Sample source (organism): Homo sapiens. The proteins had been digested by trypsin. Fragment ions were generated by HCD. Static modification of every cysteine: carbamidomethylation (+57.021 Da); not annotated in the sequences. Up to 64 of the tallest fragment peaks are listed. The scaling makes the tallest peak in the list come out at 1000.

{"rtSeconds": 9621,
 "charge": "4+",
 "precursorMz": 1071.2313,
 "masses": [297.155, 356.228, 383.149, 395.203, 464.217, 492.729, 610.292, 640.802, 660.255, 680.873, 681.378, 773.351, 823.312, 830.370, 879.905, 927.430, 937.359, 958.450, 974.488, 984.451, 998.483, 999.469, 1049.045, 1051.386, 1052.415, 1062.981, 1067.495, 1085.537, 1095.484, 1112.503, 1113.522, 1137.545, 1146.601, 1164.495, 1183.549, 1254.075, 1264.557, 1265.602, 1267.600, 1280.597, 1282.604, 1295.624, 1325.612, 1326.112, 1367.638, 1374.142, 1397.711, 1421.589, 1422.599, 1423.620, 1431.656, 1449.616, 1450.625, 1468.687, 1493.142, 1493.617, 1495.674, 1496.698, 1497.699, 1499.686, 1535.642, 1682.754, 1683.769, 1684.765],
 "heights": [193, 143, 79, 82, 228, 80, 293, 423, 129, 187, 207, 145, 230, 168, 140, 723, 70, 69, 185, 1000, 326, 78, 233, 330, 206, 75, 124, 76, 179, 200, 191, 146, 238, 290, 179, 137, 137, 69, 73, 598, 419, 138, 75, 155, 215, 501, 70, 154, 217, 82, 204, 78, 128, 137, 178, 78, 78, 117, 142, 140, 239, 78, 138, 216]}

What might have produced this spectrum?
MHNYNYGGNLQENPSGPSLMHGQTWTSPAQGPGYSQGYR [firm, 99%]

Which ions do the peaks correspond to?
internal PAQ = 297.155 | b3 = 383.149 | y3 = 395.203 | y8(2+) = 464.217 | y9(2+) = 492.729 | y5 = 610.292 | y12(2+) = 640.802 | b5 = 660.255 | y6 = 773.351 | b6 = 823.312 | y7 = 830.370 | y8 = 927.430 | b8 = 937.359 | y9 = 984.451 | y10-NH3 = 1095.484 | y10 = 1112.503 | b10 = 1164.495 | y11 = 1183.549 | y12 = 1280.597 | y25(2+) = 1325.612 | y25(2+) M+1 = 1326.112 | y13 = 1367.638 | y26(2+) = 1374.142 | b12 = 1421.589 | b12 M+1 = 1422.599 | b26-NH3(2+) = 1449.616 | y14 = 1468.687 | b27-NH3(2+) = 1493.142 | y28(2+) = 1495.674 | b13 = 1535.642

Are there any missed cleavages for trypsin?
Zero.

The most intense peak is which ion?
At m/z 984.451 the ion is y9, which denotes the last 9 residues (GPGYSQGYR), charge 1+.

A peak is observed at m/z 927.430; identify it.
At m/z 927.430: y8, corresponding to the last 8 residues (PGYSQGYR), charge 1+.

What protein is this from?
Cyclin-dependent kinase 13 (CDK13, Q14004), residues 1457 to 1495.